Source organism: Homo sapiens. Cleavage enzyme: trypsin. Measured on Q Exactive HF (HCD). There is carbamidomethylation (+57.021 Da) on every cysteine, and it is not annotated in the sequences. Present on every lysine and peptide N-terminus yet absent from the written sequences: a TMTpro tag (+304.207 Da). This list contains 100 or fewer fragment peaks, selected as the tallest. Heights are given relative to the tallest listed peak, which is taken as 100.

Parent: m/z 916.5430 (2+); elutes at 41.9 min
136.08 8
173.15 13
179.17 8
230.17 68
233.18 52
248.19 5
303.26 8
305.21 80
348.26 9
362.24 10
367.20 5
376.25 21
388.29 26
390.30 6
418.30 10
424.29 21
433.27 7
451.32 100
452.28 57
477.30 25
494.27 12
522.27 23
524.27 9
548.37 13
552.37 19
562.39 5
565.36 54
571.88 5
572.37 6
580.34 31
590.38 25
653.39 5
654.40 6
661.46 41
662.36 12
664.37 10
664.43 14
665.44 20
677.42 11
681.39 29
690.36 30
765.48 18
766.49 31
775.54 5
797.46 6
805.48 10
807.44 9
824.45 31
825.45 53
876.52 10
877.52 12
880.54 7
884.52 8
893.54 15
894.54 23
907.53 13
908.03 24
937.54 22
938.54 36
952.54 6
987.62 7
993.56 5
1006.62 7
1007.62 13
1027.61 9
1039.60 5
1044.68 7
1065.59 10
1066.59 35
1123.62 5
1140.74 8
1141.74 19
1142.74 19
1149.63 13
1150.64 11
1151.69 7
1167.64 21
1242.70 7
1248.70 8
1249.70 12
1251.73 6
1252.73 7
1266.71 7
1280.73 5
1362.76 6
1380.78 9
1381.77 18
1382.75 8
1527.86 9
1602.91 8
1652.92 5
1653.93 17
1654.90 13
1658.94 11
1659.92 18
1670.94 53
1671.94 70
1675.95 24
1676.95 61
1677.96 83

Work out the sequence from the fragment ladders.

The 2+ precursor ion, m/z 916.5430, has neutral mass 1831.071 Da.

For the y series, read from the C-terminus and start from water plus a proton (19.018):
y1 451.32: +432.30 = K(+304.21)
y2 552.37: +101.05 = T
y? 880.54: +328.17 = an open gap
y? 1027.61: +147.07 = F
y? 1242.70: +215.09 = a gap consistent with N + T, or Q + S
How far from the last y ion to MH+? 589.38 = an open gap

b-ion ladder, read starting at the N-terminus, from a single proton (1.007):
b1 376.25: +375.24 = A with the terminal +304.21
b2 477.30: +101.05 = T
b3 590.38: +113.08 = L/I
b4 677.42: +87.04 = S
b5 805.48: +128.06 = Q
b6 952.54: +147.06 = F
b7 1066.59: +114.05 = N
b8 1167.64: +101.05 = T
b9 1280.73: +113.09 = L/I
b10 1381.77: +101.04 = T
Whole peptide (MH+, less water) minus the last b ion: 432.30 = K(+304.21)

Calculated mass 1831.070 Da; matched peptide ATISQFNTLTK. Note that the steps do not separate L from I.

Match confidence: 0.99
Identified fragments:
ion	m/z
y(1)	451.32
y(2)	552.37
y(5)	880.54
y(6)	1027.61
y(8)	1242.70
b(1)	376.25
b(2)	477.30
b(3)	590.38
b(4)	677.42
b(5)	805.48
b(6)	952.54
b(7)	1066.59
b(8)	1167.64
b(9)	1280.73
b(10)	1381.77
b(3)-H2O	572.37
b(8)-H2O	1149.63
a(1)	348.26
a(3)	562.39
a(9)	1252.73
precursor-H2O^2	907.53
precursor-NH3^2	908.03
intact tag	305.21